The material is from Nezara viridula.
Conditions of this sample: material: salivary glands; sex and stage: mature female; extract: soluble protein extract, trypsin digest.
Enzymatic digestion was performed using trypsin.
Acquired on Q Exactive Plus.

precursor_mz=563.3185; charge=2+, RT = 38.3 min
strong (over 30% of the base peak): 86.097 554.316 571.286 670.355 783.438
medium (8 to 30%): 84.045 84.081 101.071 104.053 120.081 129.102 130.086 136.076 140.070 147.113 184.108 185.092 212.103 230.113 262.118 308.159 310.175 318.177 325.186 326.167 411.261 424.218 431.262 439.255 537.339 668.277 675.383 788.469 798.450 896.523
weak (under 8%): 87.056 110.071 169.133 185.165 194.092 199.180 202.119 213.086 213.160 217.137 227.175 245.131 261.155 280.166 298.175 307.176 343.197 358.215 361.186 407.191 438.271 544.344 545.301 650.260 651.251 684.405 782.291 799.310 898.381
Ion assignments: [(147.113, "y1"), (310.175, "y2"), (424.218, "y3"), (571.286, "y4"), (670.355, "y5"), (783.438, "y6"), (896.523, "y7"), (230.113, "b2"), (343.197, "b3"), (129.102, "y1-H2O"), (130.086, "y1-NH3"), (407.191, "y3-NH3"), (212.103, "b2-H2O"), (213.086, "b2-NH3"), (325.186, "b3-H2O"), (326.167, "b3-NH3"), (438.271, "b4-H2O"), (439.255, "b4-NH3"), (537.339, "b5-H2O"), (684.405, "b6-H2O"), (798.450, "b7-H2O"), (101.071, "a1"), (202.119, "a2"), (554.316, "precursor-H2O++"), (185.165, "internal LV-CO"), (199.180, "internal IL-CO"), (213.160, "internal LV"), (227.175, "internal IL"), (262.118, "internal FN"), (361.186, "internal VFN"), (84.045, "imm. Q-NH3"), (84.081, "imm. K-NH3"), (86.097, "imm. L/I"), (87.056, "imm. N"), (120.081, "imm. F"), (136.076, "imm. Y")]
Interpretation: QTILVFNYK
How sure: confident
Explained intensity: 73% | Bonds covered: 7 of 8 | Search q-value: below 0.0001 | From protein: Isocitrate dehydrogenase [NADP] (NEZAVI_LOCUS11543, A0A9P0HHV4) | Measured neutral mass: 1124.622 Da